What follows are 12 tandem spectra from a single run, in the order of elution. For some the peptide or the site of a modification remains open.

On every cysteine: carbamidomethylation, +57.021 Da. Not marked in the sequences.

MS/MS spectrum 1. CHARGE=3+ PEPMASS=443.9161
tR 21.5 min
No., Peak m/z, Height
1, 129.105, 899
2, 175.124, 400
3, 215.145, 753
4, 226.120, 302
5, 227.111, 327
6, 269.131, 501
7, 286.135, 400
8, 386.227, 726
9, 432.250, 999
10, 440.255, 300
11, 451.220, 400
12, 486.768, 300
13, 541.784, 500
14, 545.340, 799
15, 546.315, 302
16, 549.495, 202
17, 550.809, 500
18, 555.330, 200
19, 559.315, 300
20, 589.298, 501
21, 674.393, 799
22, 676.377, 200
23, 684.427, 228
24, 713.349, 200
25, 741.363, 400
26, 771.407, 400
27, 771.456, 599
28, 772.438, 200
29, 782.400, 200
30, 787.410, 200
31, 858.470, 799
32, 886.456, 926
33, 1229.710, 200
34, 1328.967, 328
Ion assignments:
175.124 y(1) +R
432.250 y(3) +KE
545.340 y(4) +L
674.393 y(5) +E
771.456 y(6) +P
386.227 y(6)^2
858.470 y(7) +S
550.809 y(9)^2 +EL
559.315 b(5)
Shortlist:
1) TKELSPELKER, almost certain, 99%
Molecular formula: C57H100N16O20; Theoretical neutral mass: 1328.7300 Da; Precursor mass error: -2.6 ppm; Order taken from the database: T1-K2, E3-L4, K9-E10

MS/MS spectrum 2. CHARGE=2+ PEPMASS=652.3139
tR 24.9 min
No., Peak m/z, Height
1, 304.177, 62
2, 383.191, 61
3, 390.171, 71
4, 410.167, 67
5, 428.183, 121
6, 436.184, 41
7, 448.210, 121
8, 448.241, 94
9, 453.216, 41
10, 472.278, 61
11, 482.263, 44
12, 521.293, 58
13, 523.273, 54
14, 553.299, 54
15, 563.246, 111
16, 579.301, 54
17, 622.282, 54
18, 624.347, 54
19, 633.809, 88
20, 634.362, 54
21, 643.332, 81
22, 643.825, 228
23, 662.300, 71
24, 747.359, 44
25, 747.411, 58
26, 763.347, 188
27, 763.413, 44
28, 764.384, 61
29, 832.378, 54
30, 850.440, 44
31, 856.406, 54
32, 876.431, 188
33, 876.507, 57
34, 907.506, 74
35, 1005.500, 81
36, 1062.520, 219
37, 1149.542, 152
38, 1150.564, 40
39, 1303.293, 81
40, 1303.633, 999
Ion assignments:
448.210 y(4)
563.246 y(5) +D
662.300 y(6) +V
763.347 y(7) +T
876.431 y(8) +L
1005.500 y(9) +E
1062.520 y(10) +G
1149.542 y(11) +S
428.183 b(5)
856.406 b(9)
410.167 b(5)-18
Shortlist:
1) GPSGELTVDGSER, almost certain, 99%
Molecular formula: C52H86N16O23; Theoretical neutral mass: 1302.6052 Da; Precursor mass error: +6.2 ppm; From protein: Tenascin XB (Tnxb, A0A5F8MPH8); Organism: Mus musculus; Order taken from the database: G1-P2, G10-R13

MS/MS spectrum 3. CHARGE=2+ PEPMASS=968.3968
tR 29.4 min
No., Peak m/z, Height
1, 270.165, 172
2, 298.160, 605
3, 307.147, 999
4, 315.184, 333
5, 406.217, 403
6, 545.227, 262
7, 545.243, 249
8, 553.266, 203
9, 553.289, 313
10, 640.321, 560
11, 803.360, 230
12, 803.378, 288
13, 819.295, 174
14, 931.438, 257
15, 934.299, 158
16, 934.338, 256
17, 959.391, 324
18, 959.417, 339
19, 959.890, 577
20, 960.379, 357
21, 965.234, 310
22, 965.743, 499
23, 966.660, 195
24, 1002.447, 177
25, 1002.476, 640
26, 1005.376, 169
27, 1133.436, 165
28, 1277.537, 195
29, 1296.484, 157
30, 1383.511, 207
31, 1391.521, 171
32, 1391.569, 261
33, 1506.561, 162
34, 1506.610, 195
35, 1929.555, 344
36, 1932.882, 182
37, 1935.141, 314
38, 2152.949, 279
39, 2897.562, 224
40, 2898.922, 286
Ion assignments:
307.147 y(2) +CK
406.217 y(3) +V
553.289 y(4) +F
640.321 y(5) +S
803.378 y(6) +Y
931.438 y(7) +Q
1002.476 y(8) +A
1277.537 y(10) +CD
1391.569 y(11) +N
1506.610 y(12) +D
315.184 b(2) +WK
545.243 b(4) +DD
819.295 b(6) +NC
934.338 b(7) +D
1005.376 b(8) +A
1133.436 b(9) +Q
1296.484 b(10) +Y
1383.511 b(11) +S
298.160 b(2)-17
959.391 p-18^2
959.890 p-17^2
Shortlist:
1) WKDDNCDAQYSFVCK, almost certain, 99%
Molecular formula: C83H118N22O28S2; Theoretical neutral mass: 1934.7927 Da; Precursor mass error: -7.1 ppm; From protein: Lithostathine-1 (Reg1, P43137); Organism: Mus musculus; Order taken from the database: W1-K2, C14-K15

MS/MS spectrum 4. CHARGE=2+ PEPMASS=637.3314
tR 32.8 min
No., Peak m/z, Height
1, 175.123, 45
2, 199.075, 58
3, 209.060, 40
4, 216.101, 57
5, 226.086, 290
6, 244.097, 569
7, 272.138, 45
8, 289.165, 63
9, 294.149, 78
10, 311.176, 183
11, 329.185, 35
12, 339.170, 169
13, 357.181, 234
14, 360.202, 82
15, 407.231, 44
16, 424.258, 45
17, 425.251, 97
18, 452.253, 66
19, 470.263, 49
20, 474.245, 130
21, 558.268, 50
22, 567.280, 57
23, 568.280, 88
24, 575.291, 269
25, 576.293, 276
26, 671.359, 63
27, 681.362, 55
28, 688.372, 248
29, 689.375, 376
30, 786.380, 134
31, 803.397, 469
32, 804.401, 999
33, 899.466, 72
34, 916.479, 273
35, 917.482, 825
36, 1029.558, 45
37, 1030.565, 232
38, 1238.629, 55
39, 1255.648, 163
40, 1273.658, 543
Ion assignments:
289.165 y(2) +NR
360.202 y(3) +A
474.245 y(4) +N
575.291 y(5) +T
688.372 y(6) +L
803.397 y(7) +D
916.479 y(8) +I
1029.558 y(9) +I
244.097 b(2) +EN
357.181 b(3) +I
470.263 b(4) +I
272.138 y(2)-17
558.268 y(5)-17
671.359 y(6)-17
786.380 y(7)-17
899.466 y(8)-17
226.086 b(2)-18
339.170 b(3)-18
452.253 b(4)-18
567.280 b(5)-18
216.101 a(2)
329.185 a(3)
568.280 b(5)-18 M+1
576.293 y(5) M+1
689.375 y(6) M+1
804.401 y(7) M+1
917.482 y(8) M+1
1030.565 y(9) M+1
Shortlist:
1) ENIIDLTNANR picked at isotope +1, highly likely, 90%
Molecular formula: C52H89N17O20; Theoretical neutral mass: 1271.6470 Da; Order taken from the database: E1-N2, N10-R11

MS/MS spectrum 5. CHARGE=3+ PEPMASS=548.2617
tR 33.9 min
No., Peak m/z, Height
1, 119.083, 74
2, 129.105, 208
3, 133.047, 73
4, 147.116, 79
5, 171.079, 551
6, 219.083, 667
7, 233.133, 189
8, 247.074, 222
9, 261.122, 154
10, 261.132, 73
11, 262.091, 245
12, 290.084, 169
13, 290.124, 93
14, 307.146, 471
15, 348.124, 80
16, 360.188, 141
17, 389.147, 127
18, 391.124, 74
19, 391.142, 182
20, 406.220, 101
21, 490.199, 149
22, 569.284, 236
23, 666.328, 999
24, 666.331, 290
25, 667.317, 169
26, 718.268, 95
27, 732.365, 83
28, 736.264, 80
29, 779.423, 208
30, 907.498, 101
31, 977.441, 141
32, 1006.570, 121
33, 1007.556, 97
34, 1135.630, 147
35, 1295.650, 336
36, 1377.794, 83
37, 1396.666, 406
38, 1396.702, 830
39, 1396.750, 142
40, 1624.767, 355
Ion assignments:
307.146 y(2) +CK
569.284 y(4) +YV
666.328 y(5) +P
779.423 y(6) +L
907.498 y(7) +K
1006.570 y(8) +V
1135.630 y(9) +E
1295.650 y(10) +C
1396.702 y(11) +T
247.074 b(2) +DM
348.124 b(3) +T
736.264 b(6) +CEV
977.441 b(8) +KL
718.268 b(6)-18
219.083 a(2)
261.122 PY internal
389.147 CEV internal
490.199 TCEV internal
Shortlist:
1) DMTCEVKLPYVCK, almost certain, 99%
Molecular formula: C70H115N17O22S3; Theoretical neutral mass: 1641.7565 Da; Precursor mass error: +4.1 ppm; From protein: Regenerating islet-derived protein 3-beta (Reg3b, P35230); Organism: Mus musculus; Order taken from the database: D1-M2, Y10-V11, C12-K13

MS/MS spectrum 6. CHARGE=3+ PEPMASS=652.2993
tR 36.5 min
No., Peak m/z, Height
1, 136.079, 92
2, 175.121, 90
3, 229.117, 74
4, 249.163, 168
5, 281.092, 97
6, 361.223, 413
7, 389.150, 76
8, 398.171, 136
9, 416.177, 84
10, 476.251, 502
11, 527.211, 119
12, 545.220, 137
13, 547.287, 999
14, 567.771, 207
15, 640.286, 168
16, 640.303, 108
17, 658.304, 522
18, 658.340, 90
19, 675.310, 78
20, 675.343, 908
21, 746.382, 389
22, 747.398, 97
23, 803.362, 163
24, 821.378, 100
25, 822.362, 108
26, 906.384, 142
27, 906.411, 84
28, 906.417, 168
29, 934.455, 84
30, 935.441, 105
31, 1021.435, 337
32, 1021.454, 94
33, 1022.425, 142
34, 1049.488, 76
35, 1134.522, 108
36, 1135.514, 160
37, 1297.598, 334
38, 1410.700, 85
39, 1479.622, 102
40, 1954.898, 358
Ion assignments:
175.121 y(1) +R
361.223 y(3) +SV
476.251 y(4) +D
547.287 y(5) +A
675.343 y(6) +Q
746.382 y(7) +A
906.411 y(8) +C
1021.435 y(9) +D
1134.522 y(10) +L
567.771 y(10)^2
1297.598 y(11) +Y
416.177 b(5)
545.220 b(6) +E
658.304 b(7) +L
821.378 b(8) +Y
934.455 b(9) +L
1049.488 b(10) +D
1479.622 b(14)
398.171 b(5)-18
527.211 b(6)-18
640.286 b(7)-18
803.362 b(8)-18
1954.898 p
229.117 VE internal
389.150 LDC internal
Shortlist:
1) GDGSVELYLDCAQADSVR, almost certain, 99%
Molecular formula: C80H127N23O32S; Theoretical neutral mass: 1953.8738 Da; Precursor mass error: +1.1 ppm; From protein: Thrombospondin-4 (Thbs4, Q9Z1T2); Organism: Mus musculus; Order taken from the database: G1-V5, S16-V17

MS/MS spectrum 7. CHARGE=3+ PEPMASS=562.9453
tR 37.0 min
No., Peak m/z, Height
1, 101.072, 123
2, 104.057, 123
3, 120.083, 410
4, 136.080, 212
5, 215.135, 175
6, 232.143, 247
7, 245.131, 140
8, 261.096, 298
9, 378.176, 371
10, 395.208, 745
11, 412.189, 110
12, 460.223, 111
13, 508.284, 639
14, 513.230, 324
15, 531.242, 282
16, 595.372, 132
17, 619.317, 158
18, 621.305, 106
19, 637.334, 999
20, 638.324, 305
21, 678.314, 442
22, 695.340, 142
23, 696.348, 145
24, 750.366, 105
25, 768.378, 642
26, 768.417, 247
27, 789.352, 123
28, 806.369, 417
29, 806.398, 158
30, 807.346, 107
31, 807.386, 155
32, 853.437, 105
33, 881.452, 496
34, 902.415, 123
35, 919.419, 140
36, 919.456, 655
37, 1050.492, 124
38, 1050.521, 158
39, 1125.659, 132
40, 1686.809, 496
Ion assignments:
232.143 y(2) +GR
395.208 y(3) +Y
508.284 y(4) +L
637.334 y(5) +E
768.378 y(6) +M
881.452 y(7) +L
531.242 b(5)
678.314 b(6) +F
806.369 b(7) +Q
919.456 b(8) +L
460.223 b(8)^2
1050.492 b(9) +M
378.176 y(3)-17
619.317 y(5)-18
750.366 y(6)-18
412.189 b(4)-18
513.230 b(5)-18
789.352 b(7)-17
902.415 b(8)-17
245.131 LM internal
101.072 imm. Q
120.083 imm. F
Shortlist:
1) KDGETFQLMELYGR, almost certain, 99%
Molecular formula: C74H115N19O24S; Theoretical neutral mass: 1685.8083 Da; Precursor mass error: +3.4 ppm; Order taken from the database: K1-T5, G13-R14

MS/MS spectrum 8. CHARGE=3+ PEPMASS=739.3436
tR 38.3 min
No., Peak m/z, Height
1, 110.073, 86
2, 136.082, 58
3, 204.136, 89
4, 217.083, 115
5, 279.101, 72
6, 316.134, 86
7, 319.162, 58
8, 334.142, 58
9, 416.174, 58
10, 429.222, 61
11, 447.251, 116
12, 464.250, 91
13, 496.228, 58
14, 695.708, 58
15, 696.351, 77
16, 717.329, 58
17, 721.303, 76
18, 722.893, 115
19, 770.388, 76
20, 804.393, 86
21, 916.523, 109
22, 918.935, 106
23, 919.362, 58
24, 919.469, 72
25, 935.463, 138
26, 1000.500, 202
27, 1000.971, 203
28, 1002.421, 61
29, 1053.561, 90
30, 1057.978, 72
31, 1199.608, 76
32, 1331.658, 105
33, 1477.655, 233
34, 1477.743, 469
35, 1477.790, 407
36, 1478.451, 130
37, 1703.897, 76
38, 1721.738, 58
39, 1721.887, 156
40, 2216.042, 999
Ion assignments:
204.136 y(2) +GK
319.162 y(3) +D
447.251 y(4) +K
916.523 y(8)
1053.561 y(9) +H
1331.658 y(11) +MF
722.893 y(12)^2 +I
1721.887 y(14) +NY
918.935 y(15)^2 +D
1000.500 y(16)^2 +Y
1057.978 y(17)^2 +D
217.083 b(2) +TD
2216.042 p
416.174 MFH internal
110.073 imm. H
Shortlist:
1) TDYDNYIMFHLINEKDGK, almost certain, 99%
Molecular formula: C99H146N24O32S; Theoretical neutral mass: 2215.0256 Da; Precursor mass error: -7.5 ppm; From protein: Major urinary protein 4 (Mup4, P11590); Organism: Mus musculus; Order taken from the database: N5-Y6, M8-F9, L11-E14, G17-K18

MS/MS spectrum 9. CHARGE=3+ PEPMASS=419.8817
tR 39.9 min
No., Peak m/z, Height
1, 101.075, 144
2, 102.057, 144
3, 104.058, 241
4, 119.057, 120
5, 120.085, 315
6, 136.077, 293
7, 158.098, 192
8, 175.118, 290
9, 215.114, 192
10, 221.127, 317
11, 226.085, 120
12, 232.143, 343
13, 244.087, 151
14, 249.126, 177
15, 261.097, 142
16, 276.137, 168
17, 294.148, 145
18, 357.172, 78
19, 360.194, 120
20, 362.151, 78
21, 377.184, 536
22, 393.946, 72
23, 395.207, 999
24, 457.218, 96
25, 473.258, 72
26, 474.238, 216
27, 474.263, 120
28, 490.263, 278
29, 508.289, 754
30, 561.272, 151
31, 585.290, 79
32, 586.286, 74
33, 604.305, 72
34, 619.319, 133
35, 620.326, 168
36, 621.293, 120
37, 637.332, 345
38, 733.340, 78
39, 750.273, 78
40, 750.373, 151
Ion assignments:
175.118 y(1) +R
232.143 y(2) +G
395.207 y(3) +Y
508.289 y(4) +L
637.332 y(5) +E
249.126 b(2) +TF
377.184 b(3) +Q
490.263 b(4) +L
215.114 y(2)-17
619.319 y(5)-18
750.373 y(6)-18
221.127 a(2)
276.137 FQ internal
102.057 imm. E
136.077 imm. Y
Shortlist:
1) TFQLMELYGR, almost certain, 99%
Molecular formula: C57H88N14O16S; Theoretical neutral mass: 1256.6223 Da; Precursor mass error: +0.7 ppm; Order taken from the database: T1-F2

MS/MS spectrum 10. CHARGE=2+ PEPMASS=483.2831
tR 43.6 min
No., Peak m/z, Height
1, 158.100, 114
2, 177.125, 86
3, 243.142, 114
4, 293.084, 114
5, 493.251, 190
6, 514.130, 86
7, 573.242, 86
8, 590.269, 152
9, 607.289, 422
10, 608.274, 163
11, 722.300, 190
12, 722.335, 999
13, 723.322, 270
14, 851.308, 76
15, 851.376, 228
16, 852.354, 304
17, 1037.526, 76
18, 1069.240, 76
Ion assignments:
493.251 b(4)
607.289 b(5) +N
590.269 b(5)-17
Shortlist:
1) LNHQNIVK, about even, 40%
2) none of these, about even, 60%

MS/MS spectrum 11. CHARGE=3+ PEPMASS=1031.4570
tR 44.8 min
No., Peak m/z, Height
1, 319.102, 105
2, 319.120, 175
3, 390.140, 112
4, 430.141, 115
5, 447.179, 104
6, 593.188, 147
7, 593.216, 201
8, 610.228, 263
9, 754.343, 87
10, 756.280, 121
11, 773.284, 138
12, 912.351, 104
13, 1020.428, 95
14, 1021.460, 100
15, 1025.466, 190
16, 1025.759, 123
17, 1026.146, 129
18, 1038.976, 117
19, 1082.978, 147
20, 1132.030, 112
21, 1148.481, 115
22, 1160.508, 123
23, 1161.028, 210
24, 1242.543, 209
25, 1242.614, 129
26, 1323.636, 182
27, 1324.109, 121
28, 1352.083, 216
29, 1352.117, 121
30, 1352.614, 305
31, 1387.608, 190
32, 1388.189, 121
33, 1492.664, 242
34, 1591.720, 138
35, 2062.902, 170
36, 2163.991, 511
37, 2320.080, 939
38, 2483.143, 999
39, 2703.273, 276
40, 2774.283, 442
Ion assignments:
754.343 y(6)
1492.664 y(12)
1591.720 y(13) +V
1038.976 y(17)^2
2163.991 y(18) +S
1132.030 y(19)^2 +V
2320.080 y(20) +G
2483.143 y(21) +Y
2703.273 y(23) +GY
1352.117 y(23)^2
2774.283 y(24) +A
1387.608 y(24)^2
319.102 b(3) +NGM(+15.99)
390.140 b(4) +A
610.228 b(6) +GY
773.284 b(7) +Y
1352.083 b(24)^2
430.141 b(5)-17
756.280 b(7)-17
912.351 b(9)-17
1161.028 b(21)-18^2
1025.466 p-18^3
1352.614 y(23)^2 M+1
Shortlist:
1) NGM(+15.99)AGYYGVSLADWVCLAQHESNYNTR, highly likely, 90%
Molecular formula: C133H194N38O44S2; Theoretical neutral mass: 3091.3553 Da; Precursor mass error: -2.0 ppm; From protein: Lysozyme C-2 (Lyz2, P08905); Organism: Mus musculus; Order taken from the database: N1-M3, G5-Y6, L11-W14, C16-E21, S22-Y24, N25-R27

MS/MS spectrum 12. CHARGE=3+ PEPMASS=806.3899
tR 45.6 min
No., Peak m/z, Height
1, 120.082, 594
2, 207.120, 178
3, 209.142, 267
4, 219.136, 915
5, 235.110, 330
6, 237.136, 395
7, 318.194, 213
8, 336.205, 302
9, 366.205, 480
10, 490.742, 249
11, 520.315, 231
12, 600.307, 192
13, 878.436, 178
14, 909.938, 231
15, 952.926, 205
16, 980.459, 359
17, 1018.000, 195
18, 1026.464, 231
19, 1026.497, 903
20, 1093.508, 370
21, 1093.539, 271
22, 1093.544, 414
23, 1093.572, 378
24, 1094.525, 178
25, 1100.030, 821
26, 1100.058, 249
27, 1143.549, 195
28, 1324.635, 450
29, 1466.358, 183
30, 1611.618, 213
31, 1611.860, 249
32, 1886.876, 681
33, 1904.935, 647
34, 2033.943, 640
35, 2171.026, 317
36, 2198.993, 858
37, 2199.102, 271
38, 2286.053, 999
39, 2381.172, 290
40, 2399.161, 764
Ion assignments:
219.136 y(2) +SL
366.205 y(3) +F
600.307 y(5) +SF
1324.635 y(11)
237.136 b(2) +HV
336.205 b(3) +V
520.315 b(5) +IA
980.459 b(9)
490.742 b(9)^2
1093.544 b(10) +L
1904.935 b(17)
1026.497 b(18)^2 +F
1100.030 b(19)^2 +F
2286.053 b(20) +S
1143.549 b(20)^2
318.194 b(3)-18
1886.876 b(17)-18
2033.943 b(18)-18
1018.000 b(18)-17^2
209.142 a(2)
235.110 SF internal
120.082 imm. F
Shortlist:
1) HVVIACENGLPVHFDESFFSL, highly likely, 90%
Molecular formula: C111H161N27O32S; Theoretical neutral mass: 2416.1522 Da; Precursor mass error: -1.8 ppm; From protein: Angiogenin (Ang, P21570); Organism: Mus musculus; Order taken from the database: H1-V2, I4-A5, C6-G9, P11-E16

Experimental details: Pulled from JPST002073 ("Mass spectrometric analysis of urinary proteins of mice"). Species: Mus musculus. Sample conditions: material: urine. The digestion used trypsin. Instrument | TripleTOF 5600.